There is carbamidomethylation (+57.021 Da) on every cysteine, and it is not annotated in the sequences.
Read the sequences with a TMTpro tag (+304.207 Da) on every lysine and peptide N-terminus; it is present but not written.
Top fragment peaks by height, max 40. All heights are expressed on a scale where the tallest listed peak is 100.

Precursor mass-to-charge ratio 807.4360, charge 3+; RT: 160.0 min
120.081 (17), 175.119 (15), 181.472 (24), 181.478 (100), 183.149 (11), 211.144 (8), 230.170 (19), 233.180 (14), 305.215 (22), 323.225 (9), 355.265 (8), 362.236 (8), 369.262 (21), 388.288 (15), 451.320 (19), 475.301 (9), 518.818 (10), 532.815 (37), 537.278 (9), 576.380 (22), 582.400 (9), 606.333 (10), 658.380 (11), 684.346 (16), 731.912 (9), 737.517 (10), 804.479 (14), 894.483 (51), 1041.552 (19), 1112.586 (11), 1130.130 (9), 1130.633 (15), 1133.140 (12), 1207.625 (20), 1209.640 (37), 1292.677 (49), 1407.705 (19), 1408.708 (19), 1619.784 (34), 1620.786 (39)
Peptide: KPDDM(+15.99)PAFPLFSAFGR
Posterior probability: 99%
PTMs: oxidation on M5
Monoisotopic mass: 2419.2855 Da
Mass error: +0.3 ppm
Bond coverage: 10 of 15
Observed mass: 2419.286 Da
Order not shown by the fragments: P2-D3, P9-L10, S12-G15
Matched peaks:
y1 175.12
y5 537.28
y6 684.35
y8 894.48
y9 1041.55
y10 1112.59
y11 1209.64
b1 737.52
b1^2+ 369.26
b3^2+ 475.30
b4^2+ 532.82
b5^2+ 606.33
y12-CH4SO 1292.68
y13-CH4SO 1407.71
y15-CH4SO 1619.78
immonium F 120.08
intact tag 305.22
y13-CH4SO 13C 1408.71
y15-CH4SO 13C 1620.79

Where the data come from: Species listed for the study: Homo sapiens and Mus musculus. Sample details: run type: fraction series; material: hippocampus; tmt channels: wild type and Crbn knockout mice (4 each); fraction: 10. The peptides come from proteins digested with trypsin. The measurements used Orbitrap Eclipse as the mass spectrometer and HCD for fragmentation.